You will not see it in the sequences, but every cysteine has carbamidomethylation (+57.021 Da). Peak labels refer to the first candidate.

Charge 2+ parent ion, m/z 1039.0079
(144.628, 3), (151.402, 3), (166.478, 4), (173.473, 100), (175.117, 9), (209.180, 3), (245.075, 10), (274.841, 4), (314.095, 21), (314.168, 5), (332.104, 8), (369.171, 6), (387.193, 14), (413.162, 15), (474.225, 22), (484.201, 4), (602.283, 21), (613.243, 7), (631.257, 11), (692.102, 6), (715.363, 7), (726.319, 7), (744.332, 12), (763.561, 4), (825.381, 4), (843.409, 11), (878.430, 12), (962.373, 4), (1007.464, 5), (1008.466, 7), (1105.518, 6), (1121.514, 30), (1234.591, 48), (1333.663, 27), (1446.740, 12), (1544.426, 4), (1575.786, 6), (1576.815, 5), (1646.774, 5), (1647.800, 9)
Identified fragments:
mz,ion
175.117,y1
245.075,b2
314.095,b3-H2O
314.168,int(AEL)
332.104,b3
387.193,y3
413.162,b4-H2O
474.225,y4
484.201,b5-H2O
602.283,y6
613.243,b6-H2O
631.257,b6
715.363,y7
726.319,b7-H2O
744.332,b7
825.381,b8-H2O
843.409,b8
878.430,y8
1007.464,y9
1121.514,y10
1234.591,y11
1333.663,y12
1446.740,y13
1575.786,y14
Best hit: DESVAELVLNEYLGASPDR, 99%
PTMs: none
Calculated monoisotopic mass: 2076.0011 Da
Explained intensity: 66%
Bonds covered: 14 of 18
Measured neutral mass: 2076.001 Da

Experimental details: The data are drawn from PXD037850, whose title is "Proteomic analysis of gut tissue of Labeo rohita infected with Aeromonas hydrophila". Organism of origin: Labeo rohita. Sample conditions: material: intestine tissue; treatment: vehicle (PBS injection); time: 48 hours post infection. Proteins were digested with trypsin. The instrument was Orbitrap Fusion, and the fragmentation method was HCD.